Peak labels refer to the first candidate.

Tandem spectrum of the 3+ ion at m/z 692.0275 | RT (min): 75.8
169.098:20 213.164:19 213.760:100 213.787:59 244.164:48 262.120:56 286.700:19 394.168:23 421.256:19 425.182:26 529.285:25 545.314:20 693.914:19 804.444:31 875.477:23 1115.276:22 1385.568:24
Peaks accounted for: y2 244.16, b2 262.12, b3 425.18, y8 804.44, y9 875.48
Assignment: FNYFPFGLNVASTASTLPK
Confidence in the match: 0.90
Could also be: none close
Modified residues: none
Explained intensity: 33%
Bonds covered: 5 of 18
Measured neutral mass: 2073.061 Da
Order taken from the database: F1-N2, F4-V10, S12-L17, P18-K19

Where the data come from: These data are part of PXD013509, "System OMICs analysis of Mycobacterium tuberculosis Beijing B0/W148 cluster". The analysed material came from Mycobacterium tuberculosis. Enzymatic digestion was performed using trypsin. The measurements were made on Q Exactive.